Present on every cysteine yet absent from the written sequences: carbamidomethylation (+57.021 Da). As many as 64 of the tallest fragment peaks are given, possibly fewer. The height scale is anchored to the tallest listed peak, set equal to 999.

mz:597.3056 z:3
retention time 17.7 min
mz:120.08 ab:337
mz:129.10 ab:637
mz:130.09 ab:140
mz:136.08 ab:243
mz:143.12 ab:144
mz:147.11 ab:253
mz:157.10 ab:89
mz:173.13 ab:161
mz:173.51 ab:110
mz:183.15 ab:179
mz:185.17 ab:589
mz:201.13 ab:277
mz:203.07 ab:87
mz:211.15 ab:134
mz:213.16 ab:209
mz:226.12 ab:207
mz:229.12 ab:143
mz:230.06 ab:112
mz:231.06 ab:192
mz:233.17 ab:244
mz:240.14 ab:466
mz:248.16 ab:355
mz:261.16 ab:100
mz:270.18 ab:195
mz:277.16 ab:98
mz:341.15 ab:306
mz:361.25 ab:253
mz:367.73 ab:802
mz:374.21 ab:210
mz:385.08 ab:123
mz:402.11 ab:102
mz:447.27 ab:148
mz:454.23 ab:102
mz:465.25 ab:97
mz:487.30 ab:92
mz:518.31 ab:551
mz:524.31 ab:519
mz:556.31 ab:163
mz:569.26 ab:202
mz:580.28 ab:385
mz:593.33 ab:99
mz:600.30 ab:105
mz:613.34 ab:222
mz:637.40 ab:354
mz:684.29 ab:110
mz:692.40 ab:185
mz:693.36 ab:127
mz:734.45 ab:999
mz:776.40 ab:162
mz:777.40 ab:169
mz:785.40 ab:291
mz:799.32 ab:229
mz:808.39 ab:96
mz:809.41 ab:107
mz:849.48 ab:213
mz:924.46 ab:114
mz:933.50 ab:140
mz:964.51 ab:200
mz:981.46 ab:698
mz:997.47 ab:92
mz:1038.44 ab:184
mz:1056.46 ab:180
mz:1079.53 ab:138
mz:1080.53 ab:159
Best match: EKPQDLDDDPLYLTK
Est. probability: 99%
Modifications: none | Theoretical neutral mass: 1788.8782 Da | Mass error: +9.4 ppm | Matched intensity: 52% | Backbone bonds with an ion: 9 of 14 | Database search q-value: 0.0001 | Protein match: Trehalose-phosphatase (TPS2, P31688) | Neutral mass: 1788.895 Da
Fragment annotation:
mz:120.08 ab:337 <unknown>
mz:129.10 ab:637 <y1-H2O>
mz:130.09 ab:140 <y1-NH3>
mz:136.08 ab:243 <imm. Y>
mz:143.12 ab:144 <unknown>
mz:147.11 ab:253 <y1>
mz:157.10 ab:89 <unknown>
mz:173.13 ab:161 <unknown>
mz:173.51 ab:110 <unknown>
mz:183.15 ab:179 <unknown>
mz:185.17 ab:589 <unknown>
mz:201.13 ab:277 <unknown>
mz:203.07 ab:87 <unknown>
mz:211.15 ab:134 <unknown>
mz:213.16 ab:209 <unknown>
mz:226.12 ab:207 <unknown>
mz:229.12 ab:143 <unknown>
mz:230.06 ab:112 <unknown>
mz:231.06 ab:192 <unknown>
mz:233.17 ab:244 <unknown>
mz:240.14 ab:466 <b2-H2O>
mz:248.16 ab:355 <y2>
mz:261.16 ab:100 <unknown>
mz:270.18 ab:195 <unknown>
mz:277.16 ab:98 <unknown>
mz:341.15 ab:306 <internal PQD>
mz:361.25 ab:253 <y3>
mz:367.73 ab:802 <y6^2+>
mz:374.21 ab:210 <internal PLY>
mz:385.08 ab:123 <unknown>
mz:402.11 ab:102 <unknown>
mz:447.27 ab:148 <unknown>
mz:454.23 ab:102 <internal PQDL>
mz:465.25 ab:97 <b4-H2O>
mz:487.30 ab:92 <internal PLYL>
mz:518.31 ab:551 <unknown>
mz:524.31 ab:519 <y4>
mz:556.31 ab:163 <unknown>
mz:569.26 ab:202 <internal PQDLD>
mz:580.28 ab:385 <b5-H2O>
mz:593.33 ab:99 <unknown>
mz:600.30 ab:105 <unknown>
mz:613.34 ab:222 <unknown>
mz:637.40 ab:354 <y5>
mz:684.29 ab:110 <internal PQDLDD>
mz:692.40 ab:185 <unknown>
mz:693.36 ab:127 <b6-H2O>
mz:734.45 ab:999 <y6>
mz:776.40 ab:162 <unknown>
mz:777.40 ab:169 <unknown>
mz:785.40 ab:291 <unknown>
mz:799.32 ab:229 <unknown>
mz:808.39 ab:96 <b7-H2O>
mz:809.41 ab:107 <unknown>
mz:849.48 ab:213 <y7>
mz:924.46 ab:114 <unknown>
mz:933.50 ab:140 <unknown>
mz:964.51 ab:200 <y8>
mz:981.46 ab:698 <unknown>
mz:997.47 ab:92 <unknown>
mz:1038.44 ab:184 <b9-H2O>
mz:1056.46 ab:180 <b9>
mz:1079.53 ab:138 <y9>
mz:1080.53 ab:159 <y9 13C>

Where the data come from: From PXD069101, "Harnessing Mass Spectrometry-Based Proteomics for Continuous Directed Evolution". The sample was sourced from Saccharomyces cerevisiae. Conditions of this sample: method: nano C18 LC, Orbitrap Fusion DDA, label-free. The digest was prepared with trypsin. Fragmentation was carried out by HCD.